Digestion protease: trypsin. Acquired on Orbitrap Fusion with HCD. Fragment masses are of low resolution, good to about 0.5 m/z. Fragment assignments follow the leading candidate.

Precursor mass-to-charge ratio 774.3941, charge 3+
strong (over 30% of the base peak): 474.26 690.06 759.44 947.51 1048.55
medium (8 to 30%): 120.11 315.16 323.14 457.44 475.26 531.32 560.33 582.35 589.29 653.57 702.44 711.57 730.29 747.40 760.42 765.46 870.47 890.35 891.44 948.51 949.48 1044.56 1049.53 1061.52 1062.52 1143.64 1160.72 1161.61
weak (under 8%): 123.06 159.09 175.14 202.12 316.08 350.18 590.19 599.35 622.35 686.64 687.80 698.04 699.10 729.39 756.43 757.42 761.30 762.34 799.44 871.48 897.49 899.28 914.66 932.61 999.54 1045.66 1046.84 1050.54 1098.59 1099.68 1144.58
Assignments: 175.14 -> y1+ +R, 474.26 -> y4+ +PAM, 589.29 -> y5+ +D, 702.44 -> y6+ +I, 759.44 -> y7+ +G, 890.35 -> y8+ +M, 947.51 -> y9+ +G, 1048.55 -> y10+ +T, 1161.61 -> y11+ +L, 202.12 -> b2+ +NS, 315.16 -> b3+ +L, 599.35 -> b6+ +GNL, 932.61 -> b9+ +FSV, 1061.52 -> b10+ +E, 531.32 -> b10++, 1160.72 -> b11+ +V, 582.35 -> b6-NH3+, 729.39 -> b7-NH3+, 1044.56 -> b10-NH3+, 999.54 -> b20-H2O++, 1143.64 -> y11-H2O+ or b11-NH3+, 120.11 -> immonium F, 475.26 -> y4+ iso1, 590.19 -> y5+ iso1, 760.42 -> y7+ iso1, 891.44 -> y8+ iso1, 948.51 -> y9+ iso1, 1045.66 -> b10-NH3+ iso1, 1049.53 -> y10+ iso1, 1062.52 -> b10+ iso1
Possible identities:
1. NSLGNLFSVEVLTGMGIDPAMR, 99%
Mods: none
Elemental formula: C100H165N27O32S2
Monoisotopic mass: 2320.1555 Da
Error: +2.1 ppm
Share of listed intensity explained: 64%
Bond coverage: 14 of 21
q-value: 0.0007